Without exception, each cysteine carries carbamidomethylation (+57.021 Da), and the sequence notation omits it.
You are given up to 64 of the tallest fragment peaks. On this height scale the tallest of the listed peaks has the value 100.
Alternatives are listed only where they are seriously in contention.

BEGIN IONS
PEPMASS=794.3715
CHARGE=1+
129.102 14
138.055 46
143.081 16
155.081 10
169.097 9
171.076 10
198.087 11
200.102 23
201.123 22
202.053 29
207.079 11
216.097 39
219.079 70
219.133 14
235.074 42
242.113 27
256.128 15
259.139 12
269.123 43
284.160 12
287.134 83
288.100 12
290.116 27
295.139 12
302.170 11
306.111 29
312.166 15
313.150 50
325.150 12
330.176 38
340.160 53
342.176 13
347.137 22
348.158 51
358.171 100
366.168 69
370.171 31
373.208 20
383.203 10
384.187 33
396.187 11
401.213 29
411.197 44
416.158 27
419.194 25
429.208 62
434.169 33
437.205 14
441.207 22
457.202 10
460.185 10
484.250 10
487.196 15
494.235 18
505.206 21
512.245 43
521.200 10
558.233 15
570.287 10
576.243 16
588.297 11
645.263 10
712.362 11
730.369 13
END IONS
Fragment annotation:
mz,ion
143.081,b2
198.087,int. ASG-H2O
200.102,int. GAA
201.123,y2-H2O
216.097,int. ASG
219.133,y2
259.139,a4
269.123,b4-H2O
287.134,b4
288.100,int. AM(+15.99)S-H2O
290.116,int. AAM(+15.99)
302.170,y3-CH4SO
306.111,int. AM(+15.99)S
330.176,a5
340.160,b5-H2O
347.137,int. GAAM(+15.99)
348.158,y3-H2O
358.171,b5
366.168,y3
373.208,y4-CH4SO
401.213,a6
411.197,b6-H2O
419.194,y4-H2O
429.208,b6
437.205,y4
512.245,b7-CH4SO
558.233,b7-H2O
576.243,b7
588.297,y7-CH4SO
645.263,b8-H2O
730.369,prec-CH4SO
Peptide call: AASGAAM(+15.99)SL
Assignment confidence: very high, 99%
Modifications: oxidation on M7
Theoretical neutral mass: 793.3640 Da
Observed mass: 793.364 Da

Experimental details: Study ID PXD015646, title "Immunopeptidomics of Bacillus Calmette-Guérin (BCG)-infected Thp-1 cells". The sample: organism: Homo sapiens infected with Mycobacterium bovis BCG; strain: THP-1; material: macrophage-like cells (PMA-differentiated); treatment: infection with BCG-GFP; extract: HLA class I-bound peptides (W6/32 immunoprecipitation); fraction: pooled even HPLC fractions. Digestion protocol: none (no protease). Note that the instrument was Orbitrap Fusion Lumos.